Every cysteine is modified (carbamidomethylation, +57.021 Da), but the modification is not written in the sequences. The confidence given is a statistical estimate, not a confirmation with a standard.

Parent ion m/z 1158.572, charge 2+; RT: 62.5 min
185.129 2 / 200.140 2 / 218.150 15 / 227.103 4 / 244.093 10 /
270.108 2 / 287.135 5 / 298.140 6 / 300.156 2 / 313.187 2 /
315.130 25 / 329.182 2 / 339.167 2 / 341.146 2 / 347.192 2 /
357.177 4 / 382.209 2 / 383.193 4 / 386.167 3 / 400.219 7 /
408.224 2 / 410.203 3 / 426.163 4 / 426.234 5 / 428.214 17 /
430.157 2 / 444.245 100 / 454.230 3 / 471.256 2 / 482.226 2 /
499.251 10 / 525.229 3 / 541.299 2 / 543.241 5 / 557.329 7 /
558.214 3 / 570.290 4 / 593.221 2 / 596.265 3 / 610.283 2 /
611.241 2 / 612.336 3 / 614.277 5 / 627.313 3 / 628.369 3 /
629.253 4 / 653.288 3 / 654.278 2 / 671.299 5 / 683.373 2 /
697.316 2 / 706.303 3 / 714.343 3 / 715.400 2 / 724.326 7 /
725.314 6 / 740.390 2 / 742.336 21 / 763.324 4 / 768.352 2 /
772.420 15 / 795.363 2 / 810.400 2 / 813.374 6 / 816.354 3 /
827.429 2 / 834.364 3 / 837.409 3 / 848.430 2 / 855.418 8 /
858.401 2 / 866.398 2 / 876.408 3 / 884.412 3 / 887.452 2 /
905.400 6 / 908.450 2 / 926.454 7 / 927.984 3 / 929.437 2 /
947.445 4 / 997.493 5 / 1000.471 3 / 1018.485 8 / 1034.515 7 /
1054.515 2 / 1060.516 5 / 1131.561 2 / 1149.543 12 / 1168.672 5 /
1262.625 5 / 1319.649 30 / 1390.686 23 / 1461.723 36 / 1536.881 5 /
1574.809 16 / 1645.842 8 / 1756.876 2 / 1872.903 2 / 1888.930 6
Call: GADAIDQAIAAGIDFDGSAIPEAK
Reliability: 99%
Competing matches: none
Chemical formula: C100H158N26O37
Calculated mass: 2315.1281 Da
Backbone bonds with an ion: 20 of 23
Source protein: Ssr1528 protein (ssr1528, P74769)
Protein's organism: Synechocystis sp.
Marked peaks:
  444.245 y4
  1461.723 y15
  1319.649 y13
  315.130 b4
  1390.686 y14
  742.336 b8
  428.214 b5
  1574.809 y16
  218.150 y2
  772.420 y8
  1149.543 y11
  244.093 b3
  1645.842 y17
  855.418 b9
  1034.515 y10
  926.454 b10
  557.329 y5
  400.219 a5
  724.326 b8-H2O
  1888.930 y19
  298.140 PEA internal
  725.314 b8-NH3
  426.234 y4-H2O
  997.493 b11
  671.299 b7
  287.135 a4
  543.241 b6
  1262.625 y12
  227.103 PE internal
  357.177 IDQ internal
  628.369 y6
  525.229 b6-H2O
  837.409 b9-H2O
  653.288 b7-H2O
  714.343 a8
  410.203 b5-H2O
  300.156 DAI internal
  715.400 y7
  908.450 b10-H2O
  329.182 y3-H2O
  313.187 QAI internal
  887.452 y9
  1054.515 b12
  654.278 b7-NH3
  347.192 y3
  1872.903 b20
  185.129 AI internal
  1756.876 y18-NH3
  200.140 y2-H2O
  827.429 a9

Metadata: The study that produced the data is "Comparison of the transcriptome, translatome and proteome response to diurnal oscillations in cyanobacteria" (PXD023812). The sample comes from Synechocystis sp. PCC 6803 substr. GT-I. Peptides were generated by digestion with trypsin. The peptide ions were fragmented by HCD; the mass spectrometer was Q Exactive HF.